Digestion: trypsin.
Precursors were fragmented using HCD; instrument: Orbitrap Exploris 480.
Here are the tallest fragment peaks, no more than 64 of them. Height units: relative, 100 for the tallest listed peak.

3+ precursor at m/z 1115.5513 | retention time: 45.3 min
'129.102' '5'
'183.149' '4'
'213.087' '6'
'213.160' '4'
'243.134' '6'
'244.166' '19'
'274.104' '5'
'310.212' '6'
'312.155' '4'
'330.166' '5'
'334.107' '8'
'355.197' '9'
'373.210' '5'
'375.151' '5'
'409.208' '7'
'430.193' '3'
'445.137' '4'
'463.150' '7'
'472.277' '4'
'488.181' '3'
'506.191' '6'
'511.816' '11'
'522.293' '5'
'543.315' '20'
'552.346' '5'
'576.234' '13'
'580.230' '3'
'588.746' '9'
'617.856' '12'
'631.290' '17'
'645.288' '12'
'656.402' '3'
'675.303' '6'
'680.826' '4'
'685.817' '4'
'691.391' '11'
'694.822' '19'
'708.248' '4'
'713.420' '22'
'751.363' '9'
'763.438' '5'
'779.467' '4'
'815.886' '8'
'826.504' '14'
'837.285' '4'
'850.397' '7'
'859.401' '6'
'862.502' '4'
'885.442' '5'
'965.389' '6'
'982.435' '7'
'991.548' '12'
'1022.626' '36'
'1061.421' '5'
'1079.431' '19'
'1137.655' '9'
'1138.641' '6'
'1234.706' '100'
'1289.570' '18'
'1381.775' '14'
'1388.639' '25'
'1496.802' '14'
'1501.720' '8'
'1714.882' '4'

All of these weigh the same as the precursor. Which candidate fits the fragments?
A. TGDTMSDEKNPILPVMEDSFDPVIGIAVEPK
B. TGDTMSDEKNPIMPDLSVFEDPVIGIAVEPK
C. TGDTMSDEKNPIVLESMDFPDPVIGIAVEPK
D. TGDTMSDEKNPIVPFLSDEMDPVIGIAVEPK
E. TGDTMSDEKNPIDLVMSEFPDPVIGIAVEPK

The answer is C. Matches (b and y ions) = 20 for A, 20 for B, 32 for C, 22 for D and 25 for E.

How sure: 99%
Explained peaks:
mz,ion
244.166,y(2)+
373.210,y(3)+
472.277,y(4)+
543.315,y(5)+
656.402,y(6)+
713.420,y(7)+
826.504,y(8)+
1022.626,y(10)+
511.816,y(10)++
1137.655,y(11)+
1234.706,y(12)+
617.856,y(12)++
1381.775,y(13)+
691.391,y(13)++
1496.802,y(14)+
1714.882,y(16)+
274.104,b(3)+
375.151,b(4)+
506.191,b(5)+
708.248,b(7)+
965.389,b(9)+
1079.431,b(10)+
588.746,b(11)++
1289.570,b(12)+
645.288,b(12)++
1388.639,b(13)+
694.822,b(13)++
1501.720,b(14)+
751.363,b(14)++
815.886,b(15)++
859.401,b(16)++
982.435,b(18)++
129.102,y(1)-H2O+
355.197,y(3)-H2O+
488.181,b(5)-H2O+
1061.421,b(10)-H2O+
580.230,b(11)-NH3++
685.817,b(13)-H2O++
850.397,b(16)-H2O++
213.087,int. PD
213.160,int. IV
243.134,int. LE
310.212,int. PIV
312.155,int. DPV
330.166,int. LES
334.107,int. MSD
409.208,int. PDPV
463.150,int. MSDE
522.293,int. PDPVI